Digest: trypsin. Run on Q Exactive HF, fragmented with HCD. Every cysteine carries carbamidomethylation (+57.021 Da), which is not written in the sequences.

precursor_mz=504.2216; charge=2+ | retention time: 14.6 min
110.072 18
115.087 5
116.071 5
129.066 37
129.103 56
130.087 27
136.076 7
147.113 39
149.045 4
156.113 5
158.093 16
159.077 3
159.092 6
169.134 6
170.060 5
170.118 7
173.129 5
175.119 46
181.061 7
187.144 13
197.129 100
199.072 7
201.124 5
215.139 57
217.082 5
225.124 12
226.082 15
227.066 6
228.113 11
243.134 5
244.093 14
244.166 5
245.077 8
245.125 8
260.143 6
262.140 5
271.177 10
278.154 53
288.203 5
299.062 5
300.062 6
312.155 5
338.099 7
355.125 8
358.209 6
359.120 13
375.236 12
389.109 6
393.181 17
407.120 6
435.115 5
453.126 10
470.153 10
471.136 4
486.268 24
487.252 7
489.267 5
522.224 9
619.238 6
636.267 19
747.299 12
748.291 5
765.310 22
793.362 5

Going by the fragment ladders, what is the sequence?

Neutral mass 1006.429 Da (precursor m/z 504.2216, 2+).

The y ladder begins at 19.018 (water plus a proton) and is read from the C-terminus:
y1 147.113: +128.095 = K
y2 278.154: +131.041 = M
y3 393.181: +115.027 = D
y4 522.224: +129.043 = E
y5 636.267: +114.043 = N
y6 765.310: +129.043 = E
Subtracting the last y ion from MH+: 242.13 = possibly E + L/I, or K + N

What the steps support is [242.13]ENEDMK; they leave the rest open.

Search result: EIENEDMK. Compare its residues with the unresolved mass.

- EI: calculated 242.127, observed 242.13
The whole peptide comes to 1006.428 Da, against 1006.429 measured.

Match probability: 0.99
Marked peaks: 129.103 = y1-H2O | 130.087 = y1-NH3 | 147.113 = y1 | 215.139 = a2 | 225.124 = b2-H2O | 243.134 = b2 | 260.143 = y2-H2O | 278.154 = y2 | 359.120 = internal NED | 393.181 = y3 | 522.224 = y4 | 619.238 = y5-NH3 | 636.267 = y5 | 747.299 = y6-H2O | 765.310 = y6